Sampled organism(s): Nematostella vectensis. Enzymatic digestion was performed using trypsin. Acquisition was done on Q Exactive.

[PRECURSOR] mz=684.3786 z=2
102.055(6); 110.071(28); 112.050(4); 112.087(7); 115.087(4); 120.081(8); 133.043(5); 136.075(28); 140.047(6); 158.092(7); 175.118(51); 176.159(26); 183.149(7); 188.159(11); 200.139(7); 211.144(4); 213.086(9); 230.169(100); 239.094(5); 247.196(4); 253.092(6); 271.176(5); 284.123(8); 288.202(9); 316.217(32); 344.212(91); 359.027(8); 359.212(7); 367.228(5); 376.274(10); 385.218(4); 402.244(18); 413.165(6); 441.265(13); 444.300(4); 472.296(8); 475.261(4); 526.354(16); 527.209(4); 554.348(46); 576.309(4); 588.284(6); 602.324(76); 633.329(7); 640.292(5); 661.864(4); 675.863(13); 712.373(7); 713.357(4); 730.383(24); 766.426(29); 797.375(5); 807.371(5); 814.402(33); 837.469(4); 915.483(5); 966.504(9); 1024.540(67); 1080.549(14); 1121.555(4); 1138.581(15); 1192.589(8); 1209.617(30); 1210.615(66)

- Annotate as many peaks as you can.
  112.087 [immonium R-17], 158.092 [y1-17], 175.118 [y1], 183.149 [int PL-28], 211.144 [int PL], 213.086 [int PD], 230.169 [intact tag], 271.176 [y2-17], 284.123 [int PDA], 288.202 [y2], 316.217 [a1], 344.212 [b1], 385.218 [y3-17], 402.244 [y3], 413.165 [int PDAQ(+0.98)], 441.265 [b2], 526.354 [a3], 527.209 [int PDAQ(+0.98)N], 554.348 [b3], 602.324 [y5], 640.292 [int PDAQ(+0.98)NI], 675.863 [parent-17(2+)], 766.426 [b5], 797.375 [y7-17], 814.402 [y7], 837.469 [b6], 966.504 [b7], 1024.540 [y9], 1080.549 [b8]

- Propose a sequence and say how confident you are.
  (+229.16)-NPLPDAQ(+0.98)NIR
Estimated confidence: confident
Lower-ranked matches: -